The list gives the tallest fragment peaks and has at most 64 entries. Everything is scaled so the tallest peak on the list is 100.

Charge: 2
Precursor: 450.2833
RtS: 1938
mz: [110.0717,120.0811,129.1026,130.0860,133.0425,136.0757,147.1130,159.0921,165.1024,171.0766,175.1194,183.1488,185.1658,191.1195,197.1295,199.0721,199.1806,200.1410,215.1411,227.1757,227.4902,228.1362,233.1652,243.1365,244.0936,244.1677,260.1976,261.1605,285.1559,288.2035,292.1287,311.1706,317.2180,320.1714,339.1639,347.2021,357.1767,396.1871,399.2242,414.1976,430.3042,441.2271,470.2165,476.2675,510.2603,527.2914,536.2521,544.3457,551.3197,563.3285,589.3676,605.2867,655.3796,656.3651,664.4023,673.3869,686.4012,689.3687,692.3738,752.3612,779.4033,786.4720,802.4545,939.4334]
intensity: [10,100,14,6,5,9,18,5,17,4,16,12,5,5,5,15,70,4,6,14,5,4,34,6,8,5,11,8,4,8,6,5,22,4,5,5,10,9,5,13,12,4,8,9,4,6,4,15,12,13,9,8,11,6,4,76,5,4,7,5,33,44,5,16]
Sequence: LLENIGIK (prob. 99%)
Mods: none | Elemental formula: C41H74N10O12 | Calculated mass: 898.5488 Da | Mass error: +3.6 ppm | Share of listed intensity explained: 42% | Bonds covered: 7 of 7 | Organism: Bos taurus | Order not fixed by the main ion series: none
Matched peaks: 129.10 (y1-H2O); 130.09 (y1-NH3); 147.11 (y1); 199.18 (a2); 227.18 (b2); 260.20 (y2); 285.16 (int(NIG)); 317.22 (y3); 339.16 (int(LEN-H2O)); 357.18 (int(LEN)); 414.20 (int(ENIG)); 430.30 (y4); 544.35 (y5); 655.38 (y6-H2O); 656.37 (y6-NH3); 673.39 (y6); 786.47 (y7)

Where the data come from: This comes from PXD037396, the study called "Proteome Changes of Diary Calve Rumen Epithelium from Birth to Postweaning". organism=Bos taurus. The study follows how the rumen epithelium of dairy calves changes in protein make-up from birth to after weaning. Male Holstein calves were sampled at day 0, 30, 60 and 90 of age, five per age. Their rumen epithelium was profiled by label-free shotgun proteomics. Enzyme: trypsin. The spectra come from Q Exactive HF, and fragmentation was by HCD.